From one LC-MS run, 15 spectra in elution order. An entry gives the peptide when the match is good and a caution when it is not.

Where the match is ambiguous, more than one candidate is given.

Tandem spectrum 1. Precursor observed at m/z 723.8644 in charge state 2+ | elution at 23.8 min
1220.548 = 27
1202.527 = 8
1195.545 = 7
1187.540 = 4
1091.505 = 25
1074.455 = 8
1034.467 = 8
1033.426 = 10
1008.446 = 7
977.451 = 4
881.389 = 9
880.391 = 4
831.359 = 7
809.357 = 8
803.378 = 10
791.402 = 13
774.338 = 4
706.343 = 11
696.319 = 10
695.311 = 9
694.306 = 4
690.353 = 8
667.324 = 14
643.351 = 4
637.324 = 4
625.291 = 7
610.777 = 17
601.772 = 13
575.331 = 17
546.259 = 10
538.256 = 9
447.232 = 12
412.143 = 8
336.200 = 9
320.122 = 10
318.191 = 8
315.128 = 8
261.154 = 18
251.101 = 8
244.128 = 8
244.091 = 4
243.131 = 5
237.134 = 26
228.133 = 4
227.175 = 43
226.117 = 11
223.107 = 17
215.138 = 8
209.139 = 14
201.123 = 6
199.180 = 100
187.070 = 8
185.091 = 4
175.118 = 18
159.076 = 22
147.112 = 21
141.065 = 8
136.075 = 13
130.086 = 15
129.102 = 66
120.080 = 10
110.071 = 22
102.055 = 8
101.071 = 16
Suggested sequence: LLEGGE(cam)TDKWNK
Probability: 0.70
Could also be: anything else, probability 0.30
Peaks accounted for: 147.11 y1+, 261.15 y2+, 447.23 y3+, 575.33 y4+, 690.35 y5+, 791.40 y6+, 1091.51 y9+, 546.26 y9++, 1220.55 y10+, 610.78 y10++, 667.32 y11++, 227.18 b2+, 129.10 y1-H2O+, 130.09 y1-NH3+, 244.13 y2-NH3+, 1202.53 y10-H2O+, 601.77 y10-H2O++, 199.18 a2+, 159.08 internal EG-CO, 187.07 internal EG, 215.14 internal LE-CO, 243.13 internal LE, 244.09 internal GE(cam), 102.06 immonium E

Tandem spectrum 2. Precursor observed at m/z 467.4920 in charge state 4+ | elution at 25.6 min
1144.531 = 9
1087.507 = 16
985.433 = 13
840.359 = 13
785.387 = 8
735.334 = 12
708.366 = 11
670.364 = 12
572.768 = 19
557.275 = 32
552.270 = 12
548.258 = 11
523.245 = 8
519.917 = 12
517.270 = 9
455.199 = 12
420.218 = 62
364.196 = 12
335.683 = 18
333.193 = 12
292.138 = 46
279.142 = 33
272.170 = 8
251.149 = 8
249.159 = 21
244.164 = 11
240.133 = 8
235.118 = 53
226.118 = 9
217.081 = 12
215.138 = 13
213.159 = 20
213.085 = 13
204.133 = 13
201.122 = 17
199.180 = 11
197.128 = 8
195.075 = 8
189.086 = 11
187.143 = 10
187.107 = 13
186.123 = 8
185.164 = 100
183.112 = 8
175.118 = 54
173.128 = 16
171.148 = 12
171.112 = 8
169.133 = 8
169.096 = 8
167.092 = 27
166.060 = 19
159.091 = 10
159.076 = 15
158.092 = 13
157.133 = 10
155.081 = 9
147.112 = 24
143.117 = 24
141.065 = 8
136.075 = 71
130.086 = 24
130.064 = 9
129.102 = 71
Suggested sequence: (cam)-LVPHYISGSADLHGSTR
Probability: 0.25
Could also be: LVPH(cam)YISGSADLHGSTR, probability 0.05; anything else, probability 0.70
Peaks accounted for, assuming the first: 175.12 y1+, 420.22 y4+, 557.28 y5+, 279.14 y5++, 670.36 y6+, 335.68 y6++, 785.39 y7+, 1087.51 y11+, 171.11 b1+, 158.09 y1-NH3+, 143.12 a1+, 136.08 immonium Y

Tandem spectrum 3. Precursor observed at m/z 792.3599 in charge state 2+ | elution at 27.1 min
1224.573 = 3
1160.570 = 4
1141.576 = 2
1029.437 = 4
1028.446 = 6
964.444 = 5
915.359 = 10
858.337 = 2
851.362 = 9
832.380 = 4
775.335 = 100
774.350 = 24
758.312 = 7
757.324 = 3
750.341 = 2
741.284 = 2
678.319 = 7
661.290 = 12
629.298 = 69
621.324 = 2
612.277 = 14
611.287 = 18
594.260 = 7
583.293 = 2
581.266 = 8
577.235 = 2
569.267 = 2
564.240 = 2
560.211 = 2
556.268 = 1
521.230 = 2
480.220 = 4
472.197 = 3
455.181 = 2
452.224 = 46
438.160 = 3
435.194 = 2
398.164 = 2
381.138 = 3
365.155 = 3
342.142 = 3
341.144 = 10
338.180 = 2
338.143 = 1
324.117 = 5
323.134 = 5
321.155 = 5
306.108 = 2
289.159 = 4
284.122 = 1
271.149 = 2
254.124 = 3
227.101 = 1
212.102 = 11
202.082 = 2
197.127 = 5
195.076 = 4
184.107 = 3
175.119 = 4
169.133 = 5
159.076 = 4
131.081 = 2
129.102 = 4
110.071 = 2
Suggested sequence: SASNPVIGGGSGYM(ox)DR
Probability: 0.60
Could also be: anything else, probability 0.40
Peaks accounted for: 175.12 y1+, 858.34 y8+, 915.36 y9+, 1028.45 y10+, 1224.57 y12+, 159.08 b2+, 556.27 b6+, 851.36 y9-CH4SO+, 964.44 y10-CH4SO+, 1160.57 y12-CH4SO+, 661.29 y13-NH3++, 342.14 b4-H2O+, 131.08 a2+

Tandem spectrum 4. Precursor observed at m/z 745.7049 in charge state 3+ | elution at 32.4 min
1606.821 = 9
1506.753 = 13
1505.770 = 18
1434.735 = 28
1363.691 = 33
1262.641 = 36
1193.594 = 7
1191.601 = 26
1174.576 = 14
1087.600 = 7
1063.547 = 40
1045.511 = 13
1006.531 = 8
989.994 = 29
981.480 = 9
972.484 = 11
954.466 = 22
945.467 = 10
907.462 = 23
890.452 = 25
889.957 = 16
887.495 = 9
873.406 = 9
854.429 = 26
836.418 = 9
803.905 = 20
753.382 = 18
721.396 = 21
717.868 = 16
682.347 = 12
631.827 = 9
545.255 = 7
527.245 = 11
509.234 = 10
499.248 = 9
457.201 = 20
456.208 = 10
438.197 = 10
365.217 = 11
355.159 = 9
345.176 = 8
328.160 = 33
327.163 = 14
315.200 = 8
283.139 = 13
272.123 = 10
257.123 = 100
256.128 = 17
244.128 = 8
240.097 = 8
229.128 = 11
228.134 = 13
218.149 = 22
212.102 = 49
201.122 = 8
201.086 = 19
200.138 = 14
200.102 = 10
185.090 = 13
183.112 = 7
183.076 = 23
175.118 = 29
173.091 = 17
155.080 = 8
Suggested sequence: (cam)-AQAEATTAATAQGVADREAFAK
Probability: 0.70
Could also be: anything else, probability 0.30
Peaks accounted for: 218.15 y2+, 365.22 y3+, 183.11 y3++, 721.40 y6+, 836.42 y7+, 907.46 y8+, 1006.53 y9+, 1063.55 y10+, 1191.60 y11+, 1262.64 y12+, 631.83 y12++, 1363.69 y13+, 682.35 y13++, 1434.74 y14+, 717.87 y14++, 1505.77 y15+, 753.38 y15++, 1606.82 y16+, 803.91 y16++, 854.43 y17++, 889.96 y18++, 954.47 y19++, 989.99 y20++, 257.12 b2+, 328.16 b3+, 457.20 b4+, 200.14 y2-H2O+, 201.12 y2-NH3+, 1174.58 y11-NH3+, 945.47 y19-H2O++, 981.48 y20-NH3++, 1045.51 y21-NH3++, 240.10 b2-NH3+, 229.13 a2+, 155.08 internal AT-H2O, 173.09 internal AT, 183.08 internal AE-H2O, 200.10 internal QA, 201.09 internal AE, 228.13 internal GVA, 244.13 internal TAA, 272.12 internal AEA, 345.18 internal ATTA, 890.45 y18++ M+1

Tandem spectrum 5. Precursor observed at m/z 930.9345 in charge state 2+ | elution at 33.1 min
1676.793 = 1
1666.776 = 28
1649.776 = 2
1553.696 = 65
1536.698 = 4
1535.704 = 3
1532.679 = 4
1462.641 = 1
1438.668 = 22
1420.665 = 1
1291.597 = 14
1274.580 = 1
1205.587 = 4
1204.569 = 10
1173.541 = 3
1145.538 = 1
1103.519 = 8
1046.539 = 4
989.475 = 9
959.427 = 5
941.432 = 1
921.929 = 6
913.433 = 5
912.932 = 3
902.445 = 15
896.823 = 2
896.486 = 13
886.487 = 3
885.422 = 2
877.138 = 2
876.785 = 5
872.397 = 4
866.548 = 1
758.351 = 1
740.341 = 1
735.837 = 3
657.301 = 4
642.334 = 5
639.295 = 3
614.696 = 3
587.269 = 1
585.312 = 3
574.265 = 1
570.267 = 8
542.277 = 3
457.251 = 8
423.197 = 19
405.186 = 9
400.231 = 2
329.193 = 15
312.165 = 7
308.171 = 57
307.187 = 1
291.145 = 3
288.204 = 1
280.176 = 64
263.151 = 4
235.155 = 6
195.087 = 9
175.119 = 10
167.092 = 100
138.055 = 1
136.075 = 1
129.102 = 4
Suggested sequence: H(cam)IDFSTNSPYGQGAPGR
Probability: 0.75
Could also be: (cam)-HIDFSTNSPYGQGAPGR, probability 0.15
Species: Phaeodactylum tricornutum
Peaks accounted for, assuming the first: 175.12 y1+, 329.19 y3+, 400.23 y4+, 457.25 y5+, 585.31 y6+, 642.33 y7+, 902.45 y9+, 989.48 y10+, 1103.52 y11+, 1204.57 y12+, 1291.60 y13+, 1438.67 y14+, 1553.70 y15+, 1666.78 y16+, 308.17 b2+, 423.20 b3+, 570.27 b4+, 657.30 b5+, 758.35 b6+, 872.40 b7+, 959.43 b8+, 1532.68 b14+, 312.17 y3-NH3+, 885.42 y9-NH3+, 1274.58 y13-NH3+, 1420.67 y14-H2O+, 1535.70 y15-H2O+, 1649.78 y16-NH3+, 405.19 b3-H2O+, 639.30 b5-H2O+, 740.34 b6-H2O+, 167.09 a1+, 280.18 a2+, 921.93 p-H2O++, 574.27 internal PYGQGA, 136.08 immonium Y, 1536.70 y15-H2O+ M+1

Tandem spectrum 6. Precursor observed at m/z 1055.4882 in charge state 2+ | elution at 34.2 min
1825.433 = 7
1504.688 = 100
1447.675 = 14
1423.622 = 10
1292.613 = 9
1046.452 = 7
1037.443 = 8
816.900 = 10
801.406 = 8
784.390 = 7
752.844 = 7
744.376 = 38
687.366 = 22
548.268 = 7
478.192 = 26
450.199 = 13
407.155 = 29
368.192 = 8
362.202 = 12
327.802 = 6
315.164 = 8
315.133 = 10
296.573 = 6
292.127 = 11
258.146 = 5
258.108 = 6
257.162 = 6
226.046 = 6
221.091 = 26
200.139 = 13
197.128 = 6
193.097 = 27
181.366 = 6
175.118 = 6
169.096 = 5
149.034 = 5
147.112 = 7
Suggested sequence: GYADAKPDAE(cam)FSNPVESQK
Probability: 0.60
Could also be: anything else, probability 0.40
Peaks accounted for: 147.11 y1+, 362.20 y3+, 687.37 y6+, 801.41 y7+, 1292.61 y11+, 1504.69 y13+, 752.84 y13++, 816.90 y14++, 221.09 b2+, 292.13 b3+, 407.16 b4+, 478.19 b5+, 1423.62 b13+, 257.16 y2-H2O+, 258.15 y2-NH3+, 784.39 y7-NH3+, 193.10 a2+, 450.20 a5+, 197.13 internal PV, 200.14 internal AK, 258.11 internal AE(cam), 315.16 internal DAK

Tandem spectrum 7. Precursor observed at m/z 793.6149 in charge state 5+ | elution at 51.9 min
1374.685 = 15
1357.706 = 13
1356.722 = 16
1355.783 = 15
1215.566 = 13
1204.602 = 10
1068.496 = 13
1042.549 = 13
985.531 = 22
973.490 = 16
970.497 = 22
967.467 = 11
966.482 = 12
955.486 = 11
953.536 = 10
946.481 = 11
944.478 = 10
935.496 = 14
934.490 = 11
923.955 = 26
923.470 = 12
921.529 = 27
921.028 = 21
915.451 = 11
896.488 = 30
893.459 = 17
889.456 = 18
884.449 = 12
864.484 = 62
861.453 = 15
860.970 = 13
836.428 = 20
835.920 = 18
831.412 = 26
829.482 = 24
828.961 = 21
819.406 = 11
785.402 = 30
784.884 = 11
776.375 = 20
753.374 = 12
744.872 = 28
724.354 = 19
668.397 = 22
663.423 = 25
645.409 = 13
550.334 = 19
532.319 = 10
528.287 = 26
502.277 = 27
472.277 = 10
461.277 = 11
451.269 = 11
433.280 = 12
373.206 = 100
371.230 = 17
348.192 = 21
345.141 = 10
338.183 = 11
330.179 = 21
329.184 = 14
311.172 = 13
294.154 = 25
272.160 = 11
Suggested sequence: VHTIVISTQH(cam)AEDVTNEQIAADLM(ox)EHVIKPVVPEK
Probability: 0.15
Could also be: VHTIVISTQHAED(cam)VTNEQIAADLM(ox)EHVIKPVVPEK, probability 0.10; VHTIVISTQHAE(cam)DVTNEQIAADLM(ox)EHVIKPVVPEK, probability 0.10; anything else, probability 0.65
Peaks accounted for, assuming the first: 373.21 y3+, 472.28 y4+, 668.40 y6+, 860.97 y15++, 896.49 y16++, 338.18 b3+, 451.27 b4+, 550.33 b5+, 663.42 b6+, 744.87 b13++, 966.48 b17++, 864.48 y16-CH4SO++, 532.32 b5-H2O+, 645.41 b6-H2O+, 785.40 b14-H2O++, 835.92 b15-H2O++, 836.43 b15-NH3++, 345.14 internal TNE

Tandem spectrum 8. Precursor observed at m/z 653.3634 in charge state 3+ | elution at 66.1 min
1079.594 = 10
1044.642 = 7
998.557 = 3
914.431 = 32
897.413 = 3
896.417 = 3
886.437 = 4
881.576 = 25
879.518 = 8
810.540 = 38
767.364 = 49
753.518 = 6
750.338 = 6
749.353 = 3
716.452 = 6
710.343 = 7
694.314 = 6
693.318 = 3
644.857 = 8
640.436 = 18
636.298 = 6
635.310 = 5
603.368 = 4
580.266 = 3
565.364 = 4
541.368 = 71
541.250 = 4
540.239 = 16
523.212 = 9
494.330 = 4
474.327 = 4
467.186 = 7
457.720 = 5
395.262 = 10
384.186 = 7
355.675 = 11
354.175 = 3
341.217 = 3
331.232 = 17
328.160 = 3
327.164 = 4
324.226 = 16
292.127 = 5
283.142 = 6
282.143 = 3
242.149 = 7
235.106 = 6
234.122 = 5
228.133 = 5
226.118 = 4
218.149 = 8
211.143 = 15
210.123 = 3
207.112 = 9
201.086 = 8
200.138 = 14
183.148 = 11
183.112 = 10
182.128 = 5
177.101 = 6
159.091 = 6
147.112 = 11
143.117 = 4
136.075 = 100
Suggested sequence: MAAQEGIGGVYAGLVPILAK
Probability: 0.40
Could also be: anything else, probability 0.60
Peaks accounted for: 147.11 y1+, 218.15 y2+, 331.23 y3+, 541.37 y5+, 640.44 y6+, 753.52 y7+, 810.54 y8+, 881.58 y9+, 1044.64 y10+, 914.43 b10+, 200.14 y2-H2O+, 896.42 b10-H2O+, 897.41 b10-NH3+, 886.44 a10+, 183.15 internal PI-CO, 207.11 internal YA-CO, 211.14 internal PI, 228.13 internal GIG, 235.11 internal YA, 242.15 internal AGL, 292.13 internal YAG, 324.23 internal PIL, 341.22 internal AGLV, 395.26 internal PILA, 136.08 immonium Y

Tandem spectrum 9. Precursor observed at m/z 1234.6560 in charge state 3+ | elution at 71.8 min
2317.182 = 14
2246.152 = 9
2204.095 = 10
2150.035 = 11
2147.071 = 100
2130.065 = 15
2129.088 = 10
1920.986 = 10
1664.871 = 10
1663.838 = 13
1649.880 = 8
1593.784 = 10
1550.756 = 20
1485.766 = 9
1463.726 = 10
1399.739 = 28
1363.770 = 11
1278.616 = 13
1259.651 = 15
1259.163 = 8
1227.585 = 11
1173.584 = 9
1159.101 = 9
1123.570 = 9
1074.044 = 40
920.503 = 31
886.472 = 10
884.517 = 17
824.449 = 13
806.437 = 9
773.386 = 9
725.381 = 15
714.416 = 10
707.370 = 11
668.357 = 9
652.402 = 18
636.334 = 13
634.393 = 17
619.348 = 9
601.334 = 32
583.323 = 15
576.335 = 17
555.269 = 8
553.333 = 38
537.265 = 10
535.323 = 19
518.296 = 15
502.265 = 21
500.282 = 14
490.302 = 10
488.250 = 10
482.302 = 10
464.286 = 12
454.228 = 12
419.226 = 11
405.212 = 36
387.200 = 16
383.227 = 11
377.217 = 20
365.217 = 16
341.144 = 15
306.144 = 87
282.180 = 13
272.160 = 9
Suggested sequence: SFAVLTLD(cam)PALTVAVPEGTVISGKNEDGSTVSGTALK
Probability: 0.40
Could also be: anything else, probability 0.60
Peaks accounted for: 576.34 y6+, 920.50 y10+, 1278.62 y13+, 1463.73 y15+, 1550.76 y16+, 1663.84 y17+, 1920.99 y20+, 2147.07 y22+, 1074.04 y22++, 2246.15 y23+, 1123.57 y23++, 2317.18 y24+, 1159.10 y24++, 1259.16 y26++, 1399.74 y29++, 1485.77 y30++, 306.14 b3+, 405.21 b4+, 518.30 b5+, 619.35 b6+, 2129.09 y22-H2O+, 2130.07 y22-NH3+, 387.20 b4-H2O+, 500.28 b5-H2O+, 601.33 b6-H2O+, 714.42 b7-H2O+, 886.47 b8-H2O+, 377.22 a4+, 490.30 a5+, 272.16 internal TVA, 282.18 internal PAL, 341.14 internal D(cam)PA, 383.23 internal PALT, 454.23 internal LD(cam)PA, 553.33 internal PALTVA

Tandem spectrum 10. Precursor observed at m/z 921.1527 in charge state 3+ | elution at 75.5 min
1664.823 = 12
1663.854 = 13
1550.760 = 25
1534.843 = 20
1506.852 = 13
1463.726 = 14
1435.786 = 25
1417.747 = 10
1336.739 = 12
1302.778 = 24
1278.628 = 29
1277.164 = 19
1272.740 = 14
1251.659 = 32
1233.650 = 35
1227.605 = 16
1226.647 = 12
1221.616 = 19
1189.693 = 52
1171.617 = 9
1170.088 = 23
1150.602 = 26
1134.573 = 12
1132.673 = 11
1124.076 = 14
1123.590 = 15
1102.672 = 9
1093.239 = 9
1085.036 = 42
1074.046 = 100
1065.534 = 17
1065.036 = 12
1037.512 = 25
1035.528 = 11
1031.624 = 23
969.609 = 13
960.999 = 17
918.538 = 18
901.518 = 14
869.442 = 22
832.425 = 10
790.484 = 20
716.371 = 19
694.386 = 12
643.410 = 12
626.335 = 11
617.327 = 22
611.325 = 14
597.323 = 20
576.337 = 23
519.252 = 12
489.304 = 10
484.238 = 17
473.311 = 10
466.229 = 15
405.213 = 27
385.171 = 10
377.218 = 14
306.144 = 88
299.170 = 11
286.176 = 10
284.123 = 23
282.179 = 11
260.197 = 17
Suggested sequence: NIANMVVNND(cam)LAVM(ox)SAIQFGINVLK
Probability: 0.15
Could also be: NIANM(cam)VVNNDLAVM(ox)SAIQFGINVLK, probability 0.10; anything else, probability 0.75
Peaks accounted for, assuming the first: 260.20 y2+, 473.31 y4+, 643.41 y6+, 790.48 y7+, 918.54 y8+, 1031.62 y9+, 1102.67 y10+, 1189.69 y11+, 1336.74 y12+, 1435.79 y13+, 1506.85 y14+, 299.17 b3+, 901.52 y8-NH3+

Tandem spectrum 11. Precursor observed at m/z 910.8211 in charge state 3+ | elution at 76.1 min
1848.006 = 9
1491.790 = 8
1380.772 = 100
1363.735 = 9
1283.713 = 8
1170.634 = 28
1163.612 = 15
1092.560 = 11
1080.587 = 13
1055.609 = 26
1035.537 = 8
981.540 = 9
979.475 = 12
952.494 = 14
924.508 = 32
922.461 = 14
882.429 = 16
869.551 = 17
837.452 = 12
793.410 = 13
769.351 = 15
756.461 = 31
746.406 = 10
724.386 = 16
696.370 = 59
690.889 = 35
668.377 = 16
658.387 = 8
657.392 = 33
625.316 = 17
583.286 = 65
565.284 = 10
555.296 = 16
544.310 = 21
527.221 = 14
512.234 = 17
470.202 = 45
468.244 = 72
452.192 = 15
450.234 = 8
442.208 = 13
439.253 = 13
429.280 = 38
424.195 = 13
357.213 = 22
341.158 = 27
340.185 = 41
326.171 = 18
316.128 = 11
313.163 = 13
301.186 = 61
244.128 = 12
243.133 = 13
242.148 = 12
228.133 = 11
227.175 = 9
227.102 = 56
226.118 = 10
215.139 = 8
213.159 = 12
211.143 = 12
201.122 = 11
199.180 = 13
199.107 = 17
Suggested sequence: GEPGWELIPELQPLDGEIVIDKPGK with an M+1 precursor
Probability: 0.99
Modified residues: none; Species: Phaeodactylum tricornutum
Peaks accounted for: 301.19 y3+, 429.28 y4+, 544.31 y5+, 657.39 y6+, 756.46 y7+, 869.55 y8+, 1055.61 y10+, 1170.63 y11+, 1283.71 y12+, 1380.77 y13+, 690.89 y13++, 1848.01 y17+, 924.51 y17++, 527.22 b5+, 769.35 b7+, 882.43 b8+, 1363.74 y13-NH3+, 1491.79 y14-NH3+, 746.41 y14-NH3++, 326.17 internal PLD, 340.19 internal IPE, 341.16 internal PGW, 357.21 internal IDK, 468.24 internal PELQ, 470.20 internal EPGW, 512.23 internal PLDGE, 583.29 internal PGWEL, 625.32 internal PLDGEI, 696.37 internal PGWELI

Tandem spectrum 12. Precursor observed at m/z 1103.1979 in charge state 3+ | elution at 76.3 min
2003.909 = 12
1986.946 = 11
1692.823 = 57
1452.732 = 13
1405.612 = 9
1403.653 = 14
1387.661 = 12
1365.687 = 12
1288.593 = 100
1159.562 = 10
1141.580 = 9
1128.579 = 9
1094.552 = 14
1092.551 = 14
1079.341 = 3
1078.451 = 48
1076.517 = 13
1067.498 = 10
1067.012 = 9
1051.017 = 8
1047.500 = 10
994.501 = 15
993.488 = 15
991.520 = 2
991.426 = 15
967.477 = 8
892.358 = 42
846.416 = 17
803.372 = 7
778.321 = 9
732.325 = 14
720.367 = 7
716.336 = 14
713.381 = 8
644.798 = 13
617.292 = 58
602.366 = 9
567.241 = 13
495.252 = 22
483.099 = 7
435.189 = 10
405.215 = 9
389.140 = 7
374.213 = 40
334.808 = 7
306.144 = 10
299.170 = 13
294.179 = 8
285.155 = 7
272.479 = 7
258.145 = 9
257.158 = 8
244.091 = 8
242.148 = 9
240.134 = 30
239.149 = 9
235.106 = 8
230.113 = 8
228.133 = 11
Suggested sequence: VTGFEDELGVQKPLGFWDPLSVC(cam)DGADQAR with an M+1 precursor
Probability: 0.90
Modified residues: carbamidomethylation on C23; Species: Phaeodactylum tricornutum
Peaks accounted for: 374.21 y3+, 617.29 y6+, 732.33 y7+, 892.36 y8+, 991.43 y9+, 1078.45 y10+, 1288.59 y12+, 644.80 y12++, 2003.91 y18+, 258.15 b3+, 405.22 b4+, 778.32 b7+, 1047.50 b10+, 240.13 b3-H2O+, 228.13 internal VQ, 244.09 internal DQ, 257.16 internal QK, 285.16 internal GVQ, 306.14 internal TGF, 435.19 internal TGFE, 716.34 internal PLGFWD

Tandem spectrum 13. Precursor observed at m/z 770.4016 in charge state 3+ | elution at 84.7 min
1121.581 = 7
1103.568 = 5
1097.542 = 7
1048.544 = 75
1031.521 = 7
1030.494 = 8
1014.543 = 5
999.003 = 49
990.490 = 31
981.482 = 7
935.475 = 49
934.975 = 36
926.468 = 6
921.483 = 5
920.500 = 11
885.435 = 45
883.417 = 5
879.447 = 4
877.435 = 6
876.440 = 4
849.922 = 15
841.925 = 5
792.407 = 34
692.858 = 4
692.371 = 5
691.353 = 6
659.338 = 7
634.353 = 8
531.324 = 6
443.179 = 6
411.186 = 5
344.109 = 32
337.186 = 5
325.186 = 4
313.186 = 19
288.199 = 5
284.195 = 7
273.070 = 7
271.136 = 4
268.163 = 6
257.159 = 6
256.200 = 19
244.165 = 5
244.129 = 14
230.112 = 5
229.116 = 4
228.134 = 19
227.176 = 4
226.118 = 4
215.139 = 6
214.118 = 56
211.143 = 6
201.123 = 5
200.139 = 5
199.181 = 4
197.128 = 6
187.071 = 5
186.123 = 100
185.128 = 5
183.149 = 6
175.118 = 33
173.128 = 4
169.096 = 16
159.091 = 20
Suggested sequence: NVVQVADAESILQNFQATLAR plus a sodium ion in place of a proton (+21.982 Da), site not determined
Probability: 0.90
Species: Phaeodactylum tricornutum
Peaks accounted for: 175.12 y1+, 531.32 y5+, 920.50 y8+, 1048.54 y9+, 792.41 y14++, 849.92 y15++, 885.44 y16++, 934.98 y17++, 999.00 y18++, 214.12 b2+, 313.19 b3+, 257.16 y5-H2O++, 1031.52 y9-NH3+, 876.44 y16-H2O++, 926.47 y17-NH3++, 990.49 y18-NH3++, 186.12 a2+, 173.13 internal SI-CO, 185.13 internal LA, 187.07 internal AD, 197.13 internal TL-H2O, 199.18 internal IL-CO, 200.14 internal VQ-CO, 201.12 internal SI, 215.14 internal TL, 227.18 internal IL, 228.13 internal VQ, 935.48 y17++ M+1

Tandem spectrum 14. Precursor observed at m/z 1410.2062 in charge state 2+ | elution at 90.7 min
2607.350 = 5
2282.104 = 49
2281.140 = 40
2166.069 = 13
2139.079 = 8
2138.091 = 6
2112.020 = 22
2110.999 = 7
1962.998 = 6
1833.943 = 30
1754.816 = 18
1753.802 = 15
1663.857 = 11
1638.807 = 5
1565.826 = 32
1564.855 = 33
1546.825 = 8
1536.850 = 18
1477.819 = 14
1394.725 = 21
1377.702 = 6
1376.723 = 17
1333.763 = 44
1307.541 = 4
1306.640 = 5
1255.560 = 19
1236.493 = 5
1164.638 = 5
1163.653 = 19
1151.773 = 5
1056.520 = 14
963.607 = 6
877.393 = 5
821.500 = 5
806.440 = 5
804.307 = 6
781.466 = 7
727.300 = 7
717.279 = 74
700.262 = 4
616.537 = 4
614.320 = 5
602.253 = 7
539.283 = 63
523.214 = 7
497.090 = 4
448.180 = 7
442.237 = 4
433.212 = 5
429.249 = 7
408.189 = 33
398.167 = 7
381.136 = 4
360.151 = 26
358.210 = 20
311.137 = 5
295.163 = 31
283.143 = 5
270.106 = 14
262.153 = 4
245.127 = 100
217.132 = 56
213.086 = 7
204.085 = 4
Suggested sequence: AVPFLPRPINLDGSSPGDQGFDPFYL
Probability: 0.90
Modified residues: none; Species: Phaeodactylum tricornutum
Peaks accounted for: 295.16 y2+, 442.24 y3+, 539.28 y4+, 1255.56 y11+, 781.47 b7+, 1333.76 b12+, 1477.82 b14+, 1564.86 b15+, 1833.94 b18+, 2166.07 b21+, 2281.14 b22+, 1546.83 b15-H2O+, 1536.85 a15+, 2138.09 a21+, 270.11 internal PGD, 358.21 internal PFL, 398.17 internal PGDQ, 408.19 internal PFY, 448.18 internal DQGF, 523.21 internal DPFY, 602.25 internal PGDQGF, 2139.08 a21+ M+1

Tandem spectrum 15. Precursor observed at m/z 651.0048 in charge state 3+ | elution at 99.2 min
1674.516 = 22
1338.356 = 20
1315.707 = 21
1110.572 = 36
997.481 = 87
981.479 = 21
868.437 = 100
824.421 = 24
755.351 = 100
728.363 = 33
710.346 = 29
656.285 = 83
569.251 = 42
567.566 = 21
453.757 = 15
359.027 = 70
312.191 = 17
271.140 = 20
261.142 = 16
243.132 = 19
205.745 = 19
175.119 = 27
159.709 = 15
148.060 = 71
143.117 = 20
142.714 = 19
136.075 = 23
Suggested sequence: unknown

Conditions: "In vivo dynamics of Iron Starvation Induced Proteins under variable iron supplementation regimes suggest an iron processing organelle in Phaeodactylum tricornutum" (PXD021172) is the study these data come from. Sample from Phaeodactylum tricornutum. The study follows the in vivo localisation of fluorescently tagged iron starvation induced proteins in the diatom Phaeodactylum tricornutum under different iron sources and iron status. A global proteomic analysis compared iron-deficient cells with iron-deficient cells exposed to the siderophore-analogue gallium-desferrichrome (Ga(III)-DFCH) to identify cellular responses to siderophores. Sample details: material: cells. Proteolysis was carried out with trypsin. Which instrument? Q Exactive Plus.